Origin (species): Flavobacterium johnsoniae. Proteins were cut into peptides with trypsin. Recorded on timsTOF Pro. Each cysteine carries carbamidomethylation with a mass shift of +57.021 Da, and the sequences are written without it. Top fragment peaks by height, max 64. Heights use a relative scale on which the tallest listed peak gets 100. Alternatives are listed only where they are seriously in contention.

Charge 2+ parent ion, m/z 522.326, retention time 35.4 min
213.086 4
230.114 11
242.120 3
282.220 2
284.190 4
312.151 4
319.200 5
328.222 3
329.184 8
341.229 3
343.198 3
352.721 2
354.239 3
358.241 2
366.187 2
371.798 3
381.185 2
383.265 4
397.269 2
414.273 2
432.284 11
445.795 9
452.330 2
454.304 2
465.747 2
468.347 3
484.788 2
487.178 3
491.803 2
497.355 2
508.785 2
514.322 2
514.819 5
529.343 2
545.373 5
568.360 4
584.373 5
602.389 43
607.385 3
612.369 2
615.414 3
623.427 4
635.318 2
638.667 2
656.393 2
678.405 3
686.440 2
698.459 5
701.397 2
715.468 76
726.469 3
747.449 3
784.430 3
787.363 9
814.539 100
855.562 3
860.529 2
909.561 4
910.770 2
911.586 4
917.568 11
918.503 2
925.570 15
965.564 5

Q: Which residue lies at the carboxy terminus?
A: Lysine, i.e. K.

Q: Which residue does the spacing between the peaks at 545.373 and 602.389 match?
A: Here the gap is 57.016, a match for glycine (G) with its residue mass of 57.021.

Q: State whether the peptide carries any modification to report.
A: Negative.

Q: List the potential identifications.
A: TQVIGILATK, 0.99

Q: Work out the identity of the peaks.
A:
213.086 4 b2-NH3+
230.114 11 b2+
242.120 3 ?
282.220 2 ?
284.190 4 ?
312.151 4 b3-NH3+
319.200 5 y3+
328.222 3 ?
329.184 8 b3+
341.229 3 ?
343.198 3 ?
352.721 2 ?
354.239 3 ?
358.241 2 y7++
366.187 2 ?
371.798 3 ?
381.185 2 ?
383.265 4 internal VIGI
397.269 2 ?
414.273 2 y4-H2O+
432.284 11 y4+
445.795 9 ?
452.330 2 ?
454.304 2 ?
465.747 2 ?
468.347 3 ?
484.788 2 ?
487.178 3 ?
491.803 2 ?
497.355 2 ?
508.785 2 ?
514.322 2 ?
514.819 5 ?
529.343 2 ?
545.373 5 y5+
568.360 4 ?
584.373 5 y6-H2O+
602.389 43 y6+
607.385 3 ?
612.369 2 b6+
615.414 3 ?
623.427 4 ?
635.318 2 ?
638.667 2 ?
656.393 2 ?
678.405 3 ?
686.440 2 ?
698.459 5 ?
701.397 2 ?
715.468 76 y7+
726.469 3 ?
747.449 3 ?
784.430 3 ?
787.363 9 ?
814.539 100 y8+
855.562 3 ?
860.529 2 ?
909.561 4 ?
910.770 2 ?
911.586 4 ?
917.568 11 ?
918.503 2 ?
925.570 15 y9-NH3+
965.564 5 ?

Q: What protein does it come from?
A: Glutamate racemase (murI, A0A1M5G2U2), residues 109 to 118.

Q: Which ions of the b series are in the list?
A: b2, b3 and b6.